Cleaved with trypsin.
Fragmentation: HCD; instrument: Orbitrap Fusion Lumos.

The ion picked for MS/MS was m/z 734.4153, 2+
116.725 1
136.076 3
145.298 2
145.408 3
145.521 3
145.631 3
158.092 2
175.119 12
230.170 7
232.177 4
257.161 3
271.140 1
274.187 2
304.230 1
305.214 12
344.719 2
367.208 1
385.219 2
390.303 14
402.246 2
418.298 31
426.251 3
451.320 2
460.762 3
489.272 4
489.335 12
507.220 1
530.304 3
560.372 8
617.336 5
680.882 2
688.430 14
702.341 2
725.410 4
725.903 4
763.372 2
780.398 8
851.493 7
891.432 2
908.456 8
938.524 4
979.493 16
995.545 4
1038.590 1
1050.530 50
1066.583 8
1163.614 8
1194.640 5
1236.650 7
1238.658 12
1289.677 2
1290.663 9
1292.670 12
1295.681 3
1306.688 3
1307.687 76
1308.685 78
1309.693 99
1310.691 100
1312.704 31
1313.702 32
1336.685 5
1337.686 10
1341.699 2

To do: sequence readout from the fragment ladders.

Taking the precursor at m/z 734.4153 with its charge of 2+, we get a neutral mass of 1466.816 Da.

y ions: C-terminus first, starting mass water plus a proton (19.018):
y1 175.119: +156.101 = R
y2 274.187: +99.068 = V
y3 402.246: +128.059 = Q
y? 530.304: +128.058 = possibly Q, or A + G (order not shown)
y? 617.336: +87.032 = S
y? 780.398: +163.062 = Y
y? 908.456: +128.058 = Q
y? 979.493: +71.037 = A
y? 1050.530: +71.037 = A
Last y -> MH+ (whole peptide): 417.29 = L/I with the terminal +304.21

b ions, from the N-terminus, starting at a proton (1.007):
b1 418.298: +417.291 = L/I with the terminal +304.21
b2 489.335: +71.037 = A
b3 560.372: +71.037 = A
b4 688.430: +128.058 = Q
b5 851.493: +163.063 = Y
b6 938.524: +87.031 = S
b7 995.545: +57.021 = G
b8 1066.583: +71.038 = A
b9 1194.640: +128.057 = Q
The gap from the last b ion to the whole peptide (MH+, less water) is 255.17, which corresponds to possibly R + V (order not shown)

Match = [TMTpro]-IAAQYSGAQVR, mass (calc.) = 1466.817 Da. Note that the steps do not separate L from I.

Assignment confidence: secure, 99%
What each peak is:
136.076,Y immonium
158.092,y(1)-NH3
175.119,y(1)
257.161,y(2)-NH3
271.140,int AAQ
274.187,y(2)
305.214,whole tag
385.219,y(3)-NH3
390.303,a(1)
402.246,y(3)
418.298,b(1)
489.335,b(2)
530.304,y(5)
560.372,b(3)
617.336,y(6)
688.430,b(4)
725.410,precursor-H2O^2
725.903,precursor-NH3^2
763.372,y(7)-NH3
780.398,y(7)
851.493,b(5)
891.432,y(8)-NH3
908.456,y(8)
938.524,b(6)
979.493,y(9)
995.545,b(7)
1038.590,a(8)
1050.530,y(10)
1066.583,b(8)
1194.640,b(9)